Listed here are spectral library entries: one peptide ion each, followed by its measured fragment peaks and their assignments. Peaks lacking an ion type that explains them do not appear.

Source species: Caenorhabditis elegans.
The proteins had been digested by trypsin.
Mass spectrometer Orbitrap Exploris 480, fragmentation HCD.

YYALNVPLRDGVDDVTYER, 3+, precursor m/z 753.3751
136.075; 80 "immonium Y" / 175.119; 9 "y1" / 299.137; 63 "a2" / 327.132; 33 "b2" / 398.167; 22 "b3" / 568.269; 6 "y4" /
667.337; 11 "y5" / 767.878; 49 "y13 2+" / 817.409; 21 "y14 2+" / 874.429; 48 "y15 2+" / 897.382; 4 "y7" / 930.972; 36 "y16 2+" /
966.490; 100 "y17 2+" / 1048.014; 18 "y18 2+" / 1053.485; 6 "y9"
Estimated confidence: 99%

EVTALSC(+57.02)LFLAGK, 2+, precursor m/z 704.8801
120.081; 13 "immonium F" / 129.101; 12 "y1-H2O" / 147.112; 20 "y1" / 173.091; 9 "int(TA)" / 201.122; 100 "a2" / 229.116; 35 "b2" /
275.169; 17 "y3" / 312.155; 17 "b3-H2O" / 383.187; 16 "b4-H2O" / 388.261; 8 "y4" / 808.441; 11 "y7" / 895.466; 39 "y8" /
1008.545; 15 "y9" / 1079.576; 12 "y10" / 1180.644; 11 "y11"
Estimated confidence: 99%

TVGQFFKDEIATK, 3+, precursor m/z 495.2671
120.080; 49 "immonium F" / 129.102; 52 "y1-H2O" / 130.086; 13 "y1-NH3" / 147.112; 35 "y1" / 173.127; 100 "a2" / 186.086; 22 "int(GQ)" /
201.122; 17 "b2" / 248.159; 11 "y2" / 333.152; 7 "int(GQF)" / 549.794; 9 "y9 2+" / 618.810; 5 "b11 2+" / 642.332; 40 "y11 2+" /
676.344; 13 "y6" / 691.859; 12 "y12 2+" / 804.445; 8 "y7" / 951.509; 9 "y8" / 1098.576; 6 "y9"
Estimated confidence: 90%